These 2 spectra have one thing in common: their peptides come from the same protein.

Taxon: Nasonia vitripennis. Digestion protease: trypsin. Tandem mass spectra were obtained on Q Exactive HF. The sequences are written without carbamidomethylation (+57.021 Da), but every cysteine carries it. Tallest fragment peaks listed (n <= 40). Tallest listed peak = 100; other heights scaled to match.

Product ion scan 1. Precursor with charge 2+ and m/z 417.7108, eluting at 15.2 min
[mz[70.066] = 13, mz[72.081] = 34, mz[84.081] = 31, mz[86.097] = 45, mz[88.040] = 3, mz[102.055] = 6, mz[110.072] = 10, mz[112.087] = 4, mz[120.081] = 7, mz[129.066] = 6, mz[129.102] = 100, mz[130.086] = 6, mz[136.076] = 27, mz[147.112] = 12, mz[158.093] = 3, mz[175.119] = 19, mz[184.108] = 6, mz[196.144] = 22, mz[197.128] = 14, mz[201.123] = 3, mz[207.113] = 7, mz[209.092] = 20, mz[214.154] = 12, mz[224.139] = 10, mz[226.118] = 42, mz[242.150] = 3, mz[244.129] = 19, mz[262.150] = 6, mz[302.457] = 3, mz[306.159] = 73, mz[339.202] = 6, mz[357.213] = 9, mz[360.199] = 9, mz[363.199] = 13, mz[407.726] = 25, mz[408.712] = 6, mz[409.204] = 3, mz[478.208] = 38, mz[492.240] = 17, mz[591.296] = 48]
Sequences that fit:
* DKIGDMR (confidence 0.95)
Interpreted peaks: 306.159 is y2+; 591.296 is y5+; 86.097 is imm L/I; 226.118 is b2-H2O+; 478.208 is y4+; 84.081 is imm K-NH3; 244.129 is b2+; 175.119 is y1+; 360.199 is y6++; 357.213 is b3+; 339.202 is b3-H2O+; 112.087 is imm R-NH3; 158.093 is y1-NH3+; 88.040 is a1+

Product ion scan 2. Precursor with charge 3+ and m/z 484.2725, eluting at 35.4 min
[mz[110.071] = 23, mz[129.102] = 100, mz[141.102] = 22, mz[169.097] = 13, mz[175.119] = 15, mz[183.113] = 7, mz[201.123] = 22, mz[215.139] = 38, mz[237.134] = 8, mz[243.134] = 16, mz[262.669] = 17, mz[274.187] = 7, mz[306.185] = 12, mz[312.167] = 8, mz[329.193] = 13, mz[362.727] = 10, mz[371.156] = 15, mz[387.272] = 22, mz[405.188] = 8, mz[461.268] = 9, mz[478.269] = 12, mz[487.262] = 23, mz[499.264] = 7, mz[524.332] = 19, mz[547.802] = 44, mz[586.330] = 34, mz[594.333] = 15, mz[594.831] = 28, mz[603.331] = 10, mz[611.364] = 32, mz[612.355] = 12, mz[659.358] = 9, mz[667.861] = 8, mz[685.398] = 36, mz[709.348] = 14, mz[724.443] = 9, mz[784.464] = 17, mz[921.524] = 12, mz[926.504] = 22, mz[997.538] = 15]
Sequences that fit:
* EVKPASDISHLVR (confidence 0.99)
Interpreted peaks: 547.802 is y10++; 611.364 is y5+; 110.071 is imm H; 926.504 is y8+; 141.102 is internal PA-CO; 387.272 is y3+; 201.123 is a2+; 524.332 is y4+; 262.669 is y4++; 997.538 is y9+; 371.156 is internal PASD; 175.119 is y1+; 709.348 is b7-H2O+; 169.097 is internal PA; 478.269 is p-H2O+++; 306.185 is y5++; 362.727 is y6++; 603.331 is y11-NH3++; 724.443 is y6+; 274.187 is y2+
Likely also present: LEQGVHVVVGTPGR (3+), giving 243.134 is b2+; 329.193 is y3+; 487.262 is y5+; 586.330 is y6+; 685.398 is y7+; 784.464 is y8+; 921.524 is y9+

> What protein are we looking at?
Tetratricopeptide SHNi-TPR domain-containing protein (100121842, A0A7M7GFB5).

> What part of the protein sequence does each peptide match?
DKIGDMR (347-353), EVKPASDISHLVR (404-416).

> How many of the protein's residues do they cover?
20 of its 441 residues (5%).